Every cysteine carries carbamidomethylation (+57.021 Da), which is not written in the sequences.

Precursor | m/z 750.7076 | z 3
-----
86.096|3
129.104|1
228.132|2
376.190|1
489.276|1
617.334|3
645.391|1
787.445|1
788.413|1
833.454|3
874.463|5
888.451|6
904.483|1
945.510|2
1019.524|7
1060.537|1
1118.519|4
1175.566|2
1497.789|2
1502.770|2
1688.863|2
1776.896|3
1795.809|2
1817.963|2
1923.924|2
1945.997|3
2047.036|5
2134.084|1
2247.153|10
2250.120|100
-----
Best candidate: INVKGDFNDDIDAGMKAGIEK
Conf.: 0.90
Mods: none | Monoisotopic mass: 2249.0998 Da | Precursor mass error: +0.5 ppm | Matched intensity: 18% | Bonds covered: 9 of 20 | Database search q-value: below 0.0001 | Protein: ATP synthase subunit alpha (atpA, C3K1E8) | Residues: 487-507 | Species: Pseudomonas fluorescens | Stretches of unproven order: I1-N2, G5-N8, G14-M15, K16-K21
Assignments: 86.096 -> imm L/I, 228.132 -> b2, 645.391 -> y6, 833.454 -> y8, 888.451 -> b8, 904.483 -> y9, 1019.524 -> y10, 1118.519 -> b10, 1795.809 -> y17, 1923.924 -> y18

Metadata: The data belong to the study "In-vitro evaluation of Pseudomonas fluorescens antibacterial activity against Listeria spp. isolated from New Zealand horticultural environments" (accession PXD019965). Derived from Pseudomonas fluorescens. Pseudomonas fluorescens isolates from an apple packhouse that inhibit Listeria on solid media were profiled by whole-cell lysate proteomics to compare secretion system proteins, especially the type VI secretion system, among strains. Four strains were analysed. Conditions of this sample: material: cells; medium: BHI broth; time: 24 h growth; extract: whole-cell lysate, tryptic digest. The peptides come from proteins digested with trypsin. Data were collected on TripleTOF 6600.